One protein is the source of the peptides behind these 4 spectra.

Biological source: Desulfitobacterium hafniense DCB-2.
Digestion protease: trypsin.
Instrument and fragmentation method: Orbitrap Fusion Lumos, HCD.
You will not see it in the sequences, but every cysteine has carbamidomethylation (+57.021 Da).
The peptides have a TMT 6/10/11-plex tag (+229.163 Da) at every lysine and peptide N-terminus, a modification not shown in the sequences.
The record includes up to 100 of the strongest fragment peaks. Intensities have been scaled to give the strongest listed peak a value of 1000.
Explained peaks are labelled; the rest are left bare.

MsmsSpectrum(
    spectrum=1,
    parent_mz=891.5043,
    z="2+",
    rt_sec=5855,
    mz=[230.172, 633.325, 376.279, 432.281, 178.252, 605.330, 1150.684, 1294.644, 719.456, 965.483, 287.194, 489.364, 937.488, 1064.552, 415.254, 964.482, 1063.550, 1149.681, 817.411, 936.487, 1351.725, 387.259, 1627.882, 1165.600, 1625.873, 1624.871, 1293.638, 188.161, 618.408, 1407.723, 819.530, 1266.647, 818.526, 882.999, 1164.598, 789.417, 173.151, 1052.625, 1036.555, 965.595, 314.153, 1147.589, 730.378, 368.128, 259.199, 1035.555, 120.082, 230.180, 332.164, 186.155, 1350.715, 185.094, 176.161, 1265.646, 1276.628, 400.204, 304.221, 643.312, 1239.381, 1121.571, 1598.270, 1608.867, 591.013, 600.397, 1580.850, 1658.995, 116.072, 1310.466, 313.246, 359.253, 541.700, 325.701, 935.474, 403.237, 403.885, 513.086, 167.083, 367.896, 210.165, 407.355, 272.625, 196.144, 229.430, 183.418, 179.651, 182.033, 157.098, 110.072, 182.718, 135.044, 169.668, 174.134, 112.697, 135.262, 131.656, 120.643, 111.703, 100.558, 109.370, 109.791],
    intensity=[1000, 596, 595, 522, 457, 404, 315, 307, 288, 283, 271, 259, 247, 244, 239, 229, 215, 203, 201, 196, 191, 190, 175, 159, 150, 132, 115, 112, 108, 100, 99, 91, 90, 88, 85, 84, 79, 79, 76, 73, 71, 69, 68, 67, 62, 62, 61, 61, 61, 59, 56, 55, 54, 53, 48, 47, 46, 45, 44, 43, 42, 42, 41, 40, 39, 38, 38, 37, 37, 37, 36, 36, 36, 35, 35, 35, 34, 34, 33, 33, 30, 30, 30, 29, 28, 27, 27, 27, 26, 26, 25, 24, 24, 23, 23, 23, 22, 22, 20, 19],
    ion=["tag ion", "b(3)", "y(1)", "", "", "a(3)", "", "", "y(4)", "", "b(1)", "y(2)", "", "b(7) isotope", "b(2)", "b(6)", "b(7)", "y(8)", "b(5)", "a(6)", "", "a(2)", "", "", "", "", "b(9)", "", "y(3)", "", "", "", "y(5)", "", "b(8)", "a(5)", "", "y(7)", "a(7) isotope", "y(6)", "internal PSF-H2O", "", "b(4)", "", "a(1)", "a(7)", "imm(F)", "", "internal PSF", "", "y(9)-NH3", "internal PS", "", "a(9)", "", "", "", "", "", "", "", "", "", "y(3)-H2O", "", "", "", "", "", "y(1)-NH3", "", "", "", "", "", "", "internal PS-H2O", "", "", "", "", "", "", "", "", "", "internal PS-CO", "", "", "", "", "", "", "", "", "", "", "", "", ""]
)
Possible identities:
- GQW[Dioxidation]PSFVTEIK, probability 0.90

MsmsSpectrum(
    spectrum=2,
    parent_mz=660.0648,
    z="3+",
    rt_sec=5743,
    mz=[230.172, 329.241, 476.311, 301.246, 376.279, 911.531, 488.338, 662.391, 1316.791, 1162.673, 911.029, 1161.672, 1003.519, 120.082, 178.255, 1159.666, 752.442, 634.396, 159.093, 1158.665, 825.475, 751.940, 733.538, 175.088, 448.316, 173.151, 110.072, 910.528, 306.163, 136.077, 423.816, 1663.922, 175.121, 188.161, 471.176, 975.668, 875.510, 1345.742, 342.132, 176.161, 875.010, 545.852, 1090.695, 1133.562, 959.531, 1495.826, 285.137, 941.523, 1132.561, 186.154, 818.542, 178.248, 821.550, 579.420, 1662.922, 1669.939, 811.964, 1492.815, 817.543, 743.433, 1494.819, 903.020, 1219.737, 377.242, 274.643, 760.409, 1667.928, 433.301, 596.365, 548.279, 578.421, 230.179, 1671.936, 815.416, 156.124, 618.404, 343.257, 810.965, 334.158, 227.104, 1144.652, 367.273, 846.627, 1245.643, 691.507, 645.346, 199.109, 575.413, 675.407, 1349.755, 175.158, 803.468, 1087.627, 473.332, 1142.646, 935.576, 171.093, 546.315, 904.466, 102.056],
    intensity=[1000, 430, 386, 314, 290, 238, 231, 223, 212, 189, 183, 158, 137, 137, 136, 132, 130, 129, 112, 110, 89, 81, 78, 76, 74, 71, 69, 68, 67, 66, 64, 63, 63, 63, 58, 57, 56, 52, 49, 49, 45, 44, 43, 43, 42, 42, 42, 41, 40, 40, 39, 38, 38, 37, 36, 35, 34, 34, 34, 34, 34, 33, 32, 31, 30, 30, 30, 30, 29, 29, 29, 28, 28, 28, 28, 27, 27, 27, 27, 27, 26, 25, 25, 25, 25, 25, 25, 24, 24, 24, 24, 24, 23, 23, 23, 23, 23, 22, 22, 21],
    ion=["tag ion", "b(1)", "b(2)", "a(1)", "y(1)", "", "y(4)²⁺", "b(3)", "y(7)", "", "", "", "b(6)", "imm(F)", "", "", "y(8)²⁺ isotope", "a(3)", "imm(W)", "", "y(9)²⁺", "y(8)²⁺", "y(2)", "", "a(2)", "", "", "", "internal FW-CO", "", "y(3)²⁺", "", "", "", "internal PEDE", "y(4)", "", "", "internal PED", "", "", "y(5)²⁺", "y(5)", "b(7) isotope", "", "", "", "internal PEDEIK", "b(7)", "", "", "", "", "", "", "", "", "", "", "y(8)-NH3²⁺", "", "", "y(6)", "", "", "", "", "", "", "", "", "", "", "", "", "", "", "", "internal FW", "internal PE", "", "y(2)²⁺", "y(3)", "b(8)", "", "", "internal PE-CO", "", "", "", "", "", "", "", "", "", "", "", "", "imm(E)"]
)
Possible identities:
- VFWPEDEIKK, probability 0.99

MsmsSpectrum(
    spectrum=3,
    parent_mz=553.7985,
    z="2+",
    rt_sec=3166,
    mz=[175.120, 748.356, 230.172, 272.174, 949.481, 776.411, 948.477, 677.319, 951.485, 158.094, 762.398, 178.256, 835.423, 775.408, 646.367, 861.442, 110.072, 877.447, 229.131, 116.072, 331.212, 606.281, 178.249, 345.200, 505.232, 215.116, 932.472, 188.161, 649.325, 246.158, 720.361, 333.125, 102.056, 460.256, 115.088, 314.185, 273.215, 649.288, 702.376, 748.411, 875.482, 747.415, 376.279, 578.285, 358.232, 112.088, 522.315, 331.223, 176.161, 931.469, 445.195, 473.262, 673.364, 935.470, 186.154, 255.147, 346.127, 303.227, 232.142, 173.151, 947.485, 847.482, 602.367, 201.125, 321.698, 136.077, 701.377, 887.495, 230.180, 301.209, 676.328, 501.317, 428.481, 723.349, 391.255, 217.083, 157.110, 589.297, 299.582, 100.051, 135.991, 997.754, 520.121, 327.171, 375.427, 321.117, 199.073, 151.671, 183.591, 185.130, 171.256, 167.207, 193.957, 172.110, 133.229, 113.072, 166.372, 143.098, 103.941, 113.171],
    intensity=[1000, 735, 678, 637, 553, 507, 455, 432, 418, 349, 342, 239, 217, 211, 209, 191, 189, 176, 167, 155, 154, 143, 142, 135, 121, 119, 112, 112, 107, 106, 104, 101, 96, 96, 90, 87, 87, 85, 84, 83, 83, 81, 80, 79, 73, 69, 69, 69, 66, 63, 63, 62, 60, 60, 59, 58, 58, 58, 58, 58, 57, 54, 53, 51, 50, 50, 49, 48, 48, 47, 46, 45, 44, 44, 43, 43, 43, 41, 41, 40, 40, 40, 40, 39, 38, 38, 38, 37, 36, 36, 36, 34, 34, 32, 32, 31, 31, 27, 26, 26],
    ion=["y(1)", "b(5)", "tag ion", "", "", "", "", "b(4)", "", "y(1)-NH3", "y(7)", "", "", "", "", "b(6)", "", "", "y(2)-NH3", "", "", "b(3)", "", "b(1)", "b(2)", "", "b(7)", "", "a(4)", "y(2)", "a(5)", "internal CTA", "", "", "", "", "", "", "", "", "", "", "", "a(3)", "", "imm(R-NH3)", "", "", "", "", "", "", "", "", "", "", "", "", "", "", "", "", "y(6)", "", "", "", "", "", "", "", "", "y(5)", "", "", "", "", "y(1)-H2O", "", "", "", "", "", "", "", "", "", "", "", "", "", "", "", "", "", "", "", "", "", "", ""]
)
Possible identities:
- DCTAAIAR, probability 0.99

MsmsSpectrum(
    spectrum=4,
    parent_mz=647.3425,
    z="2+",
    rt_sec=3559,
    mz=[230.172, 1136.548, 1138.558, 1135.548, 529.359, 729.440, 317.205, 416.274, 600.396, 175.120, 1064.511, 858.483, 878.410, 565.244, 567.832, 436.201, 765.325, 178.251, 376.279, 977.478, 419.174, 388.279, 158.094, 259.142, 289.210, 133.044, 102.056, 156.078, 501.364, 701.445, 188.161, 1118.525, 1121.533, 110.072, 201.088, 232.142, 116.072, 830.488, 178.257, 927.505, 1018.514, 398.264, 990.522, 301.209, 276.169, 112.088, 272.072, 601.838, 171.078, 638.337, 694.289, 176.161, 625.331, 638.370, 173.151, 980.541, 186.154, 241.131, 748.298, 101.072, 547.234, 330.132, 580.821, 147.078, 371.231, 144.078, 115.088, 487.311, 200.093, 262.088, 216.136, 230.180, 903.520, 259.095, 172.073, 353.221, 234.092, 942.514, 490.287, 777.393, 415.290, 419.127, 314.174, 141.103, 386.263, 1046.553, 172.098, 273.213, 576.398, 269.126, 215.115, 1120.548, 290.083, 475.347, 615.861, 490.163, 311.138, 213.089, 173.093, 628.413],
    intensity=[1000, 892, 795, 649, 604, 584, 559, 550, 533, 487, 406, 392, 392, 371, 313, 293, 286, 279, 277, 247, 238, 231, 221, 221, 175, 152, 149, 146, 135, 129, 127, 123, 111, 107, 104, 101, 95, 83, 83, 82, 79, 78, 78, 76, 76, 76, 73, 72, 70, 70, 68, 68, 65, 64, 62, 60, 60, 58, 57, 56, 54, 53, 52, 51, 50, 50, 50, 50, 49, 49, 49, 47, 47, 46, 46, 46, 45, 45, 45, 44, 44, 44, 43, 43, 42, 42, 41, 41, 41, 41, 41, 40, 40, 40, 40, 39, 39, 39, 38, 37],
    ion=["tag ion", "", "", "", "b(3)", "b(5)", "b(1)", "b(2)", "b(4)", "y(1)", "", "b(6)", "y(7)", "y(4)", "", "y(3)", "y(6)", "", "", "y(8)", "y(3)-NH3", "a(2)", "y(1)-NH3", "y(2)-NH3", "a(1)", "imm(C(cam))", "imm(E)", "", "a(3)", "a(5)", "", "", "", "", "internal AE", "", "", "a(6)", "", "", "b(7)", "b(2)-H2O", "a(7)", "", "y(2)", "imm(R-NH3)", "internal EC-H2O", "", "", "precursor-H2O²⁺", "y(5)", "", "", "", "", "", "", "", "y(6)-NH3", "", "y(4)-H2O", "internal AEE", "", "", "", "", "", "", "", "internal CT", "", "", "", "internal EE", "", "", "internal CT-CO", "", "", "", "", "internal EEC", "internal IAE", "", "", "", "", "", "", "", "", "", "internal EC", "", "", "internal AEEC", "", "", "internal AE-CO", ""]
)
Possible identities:
- SVIAEECTR, probability 0.99

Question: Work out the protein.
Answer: Sulfite reductase, dissimilatory-type alpha subunit (Dhaf_0252, B8G0Q1).

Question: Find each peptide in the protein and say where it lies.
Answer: GQWPSFVTEIK (15-25), DCTAAIAR (210-217), SVIAEECTR (270-278), VFWPEDEIKK (388-397).

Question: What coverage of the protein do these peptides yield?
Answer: Together they cover 38 out of 397 residues (10%).